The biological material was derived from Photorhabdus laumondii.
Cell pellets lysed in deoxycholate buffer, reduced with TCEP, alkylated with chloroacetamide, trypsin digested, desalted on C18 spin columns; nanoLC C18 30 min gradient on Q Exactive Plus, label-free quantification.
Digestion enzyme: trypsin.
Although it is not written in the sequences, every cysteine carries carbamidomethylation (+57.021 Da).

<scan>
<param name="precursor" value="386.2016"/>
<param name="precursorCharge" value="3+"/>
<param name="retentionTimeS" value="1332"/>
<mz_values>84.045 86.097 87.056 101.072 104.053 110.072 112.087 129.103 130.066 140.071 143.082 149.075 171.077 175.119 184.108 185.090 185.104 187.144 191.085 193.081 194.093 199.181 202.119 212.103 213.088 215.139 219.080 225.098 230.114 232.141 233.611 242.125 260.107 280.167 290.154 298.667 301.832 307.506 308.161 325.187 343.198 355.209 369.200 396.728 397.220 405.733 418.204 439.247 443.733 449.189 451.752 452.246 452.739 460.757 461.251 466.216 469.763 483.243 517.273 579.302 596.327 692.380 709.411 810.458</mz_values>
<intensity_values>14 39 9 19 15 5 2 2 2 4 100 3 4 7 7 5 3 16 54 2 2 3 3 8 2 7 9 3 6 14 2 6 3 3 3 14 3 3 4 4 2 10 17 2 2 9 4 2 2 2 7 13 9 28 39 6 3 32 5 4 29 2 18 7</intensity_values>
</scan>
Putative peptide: SMQTLLNHGR (0.99)
Mods: none | Formula: C47H81N17O15S | Calculated mass: 1155.5819 Da | Precursor mass error: +0.9 ppm | Matched intensity: 71% | Bonds covered: 8 of 9 | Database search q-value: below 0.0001 | From protein: fructose-bisphosphate aldolase (fbaB, A0A6L9JLD9) | Protein positions: 52-61 | Protein's organism: Photorhabdus laumondii | Residues the ladder does not order: S1-M2
Matched peaks: 175.119 (y1 +R); 232.141 (y2 +G); 369.200 (y3 +H); 185.104 (y3²⁺); 483.243 (y4 +N); 242.125 (y4²⁺); 596.327 (y5 +L); 298.667 (y5²⁺); 709.411 (y6 +L); 355.209 (y6²⁺); 810.458 (y7 +T); 405.733 (y7²⁺); 469.763 (y8²⁺ +Q); 219.080 (b2 +SM); 466.216 (y4-NH3); 233.611 (y4-NH3²⁺); 579.302 (y5-NH3); 290.154 (y5-NH3²⁺); 692.380 (y6-NH3); 396.728 (y7-H2O²⁺); 397.220 (y7-NH3²⁺); 460.757 (y8-H2O²⁺); 461.251 (y8-NH3²⁺); 191.085 (a2); 187.144 (internal-TL-CO); 202.119 (internal-QT-CO); 212.103 (internal-QT-H2O); 215.139 (internal-TL); 230.114 (internal-QT); 260.107 (internal-MQ); 325.187 (internal-QTL-H2O); 343.198 (internal-QTL); 84.045 (imm Q-NH3); 86.097 (imm L/I); 87.056 (imm N); 101.072 (imm Q); 104.053 (imm M); 110.072 (imm H); 112.087 (imm R-NH3)